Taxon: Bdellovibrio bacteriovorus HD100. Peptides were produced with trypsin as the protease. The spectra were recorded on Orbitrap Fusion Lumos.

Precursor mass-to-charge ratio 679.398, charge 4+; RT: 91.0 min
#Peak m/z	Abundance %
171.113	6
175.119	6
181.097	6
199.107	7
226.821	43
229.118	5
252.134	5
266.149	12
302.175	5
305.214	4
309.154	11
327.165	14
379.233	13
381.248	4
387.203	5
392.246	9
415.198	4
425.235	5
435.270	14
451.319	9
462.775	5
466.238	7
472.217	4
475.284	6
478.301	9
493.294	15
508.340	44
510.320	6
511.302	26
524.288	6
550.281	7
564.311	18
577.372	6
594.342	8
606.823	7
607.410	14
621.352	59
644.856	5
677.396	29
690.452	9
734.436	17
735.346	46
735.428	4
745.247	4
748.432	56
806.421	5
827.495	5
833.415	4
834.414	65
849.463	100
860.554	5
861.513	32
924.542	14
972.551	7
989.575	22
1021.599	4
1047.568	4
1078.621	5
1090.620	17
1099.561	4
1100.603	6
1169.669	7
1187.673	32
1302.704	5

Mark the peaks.
451.319,y1 +K[+304.2071]
508.340,y2 +G
607.410,y3 +V
827.495,y5 +GY
924.542,y6 +P
462.775,y6^2+
1021.599,y7 +P
511.302,y7^2+
1078.621,y8 +G
735.346,b4
834.414,b5 +V
1099.561,b8 +PPA
806.421,a5
252.134,internal-GPP
266.149,internal-PPA
309.154,internal-GPPG
379.233,internal-PPAI
381.248,internal-PAIV
415.198,internal-PPGY
478.301,internal-PPAIV
577.372,internal-PPAIVV
305.214,intact tag

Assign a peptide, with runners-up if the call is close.
- [+304.2071]-EADDVPPAIVVLIGPPGYVGK[+304.2071] | very strong, 99%
Likely interfering peptide: [+304.2071]-STQLDPTQLAIEFLR (3+, m/z 679.38): y1 175.119, y3 435.270, b2 493.294, y4 564.311, b3 621.352, y5 677.396, b4 734.436, y6 748.432, b5 849.463, y7 861.513, y8 989.575, b7 1047.568, y9 1090.620, y10 1187.673, y11 1302.704